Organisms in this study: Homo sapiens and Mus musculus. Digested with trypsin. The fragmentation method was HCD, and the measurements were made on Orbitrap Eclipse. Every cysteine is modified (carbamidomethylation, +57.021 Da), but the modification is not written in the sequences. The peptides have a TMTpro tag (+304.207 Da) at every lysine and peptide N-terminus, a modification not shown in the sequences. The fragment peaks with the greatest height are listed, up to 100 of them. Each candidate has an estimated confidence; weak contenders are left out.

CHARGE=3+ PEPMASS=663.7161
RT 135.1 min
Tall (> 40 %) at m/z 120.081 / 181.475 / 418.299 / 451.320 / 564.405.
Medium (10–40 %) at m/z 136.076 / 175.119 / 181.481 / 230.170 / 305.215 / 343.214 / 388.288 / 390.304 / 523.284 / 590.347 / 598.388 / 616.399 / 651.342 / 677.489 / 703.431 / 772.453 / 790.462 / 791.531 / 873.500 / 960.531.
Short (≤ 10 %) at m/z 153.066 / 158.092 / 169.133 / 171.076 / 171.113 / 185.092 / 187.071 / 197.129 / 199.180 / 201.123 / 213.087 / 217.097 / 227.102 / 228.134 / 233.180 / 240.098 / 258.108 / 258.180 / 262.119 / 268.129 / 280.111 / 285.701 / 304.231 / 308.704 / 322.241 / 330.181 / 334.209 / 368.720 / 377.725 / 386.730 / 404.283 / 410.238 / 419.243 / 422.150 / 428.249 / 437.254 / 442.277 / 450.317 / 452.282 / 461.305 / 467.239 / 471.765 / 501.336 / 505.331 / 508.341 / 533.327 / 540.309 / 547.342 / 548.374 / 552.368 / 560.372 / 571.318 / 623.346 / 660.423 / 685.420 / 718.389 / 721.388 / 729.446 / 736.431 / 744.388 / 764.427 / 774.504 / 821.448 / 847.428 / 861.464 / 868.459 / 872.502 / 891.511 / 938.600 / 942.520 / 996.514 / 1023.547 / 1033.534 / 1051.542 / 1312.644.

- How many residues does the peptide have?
  Residues: 12.

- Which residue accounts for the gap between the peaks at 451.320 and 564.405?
  Taking the difference yields 113.085, in agreement with leucine or isoleucine (L/I), residue mass 113.084.

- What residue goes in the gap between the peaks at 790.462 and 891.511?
  The two peaks differ by 101.049; this matches threonine (T), residue mass 101.048.

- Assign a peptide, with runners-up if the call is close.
  LPTSSTCFNLLK (confidence 99%)

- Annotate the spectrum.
  120.081 = imm. F, 228.134 = internal-NL, 262.119 = internal-FN, 305.215 = whole tag, 390.304 = a1, 418.299 = b1, 422.150 = internal-CFN, 451.320 = y1, 564.405 = y2, 598.388 = b3-H2O, 616.399 = b3, 677.489 = y3, 685.420 = b4-H2O, 703.431 = b4, 772.453 = b5-H2O, 774.504 = y4-NH3, 790.462 = b5, 791.531 = y4, 873.500 = b6-H2O, 891.511 = b6, 938.600 = y5, 1023.547 = a7, 1033.534 = b7-H2O, 1051.542 = b7, 1312.644 = b9

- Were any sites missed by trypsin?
  The peptide contains none.

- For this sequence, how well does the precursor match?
  The expected m/z is 663.7160, making the error +0.1 ppm.

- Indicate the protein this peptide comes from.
  Ubiquitin-protein ligase E3B (UBE3B, Q7Z3V4, Homo sapiens), residues 1030 to 1041; the same sequence is also encoded elsewhere (other genes: 1).

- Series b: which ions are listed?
  b1, b3, b4, b5, b6, b7 and b9.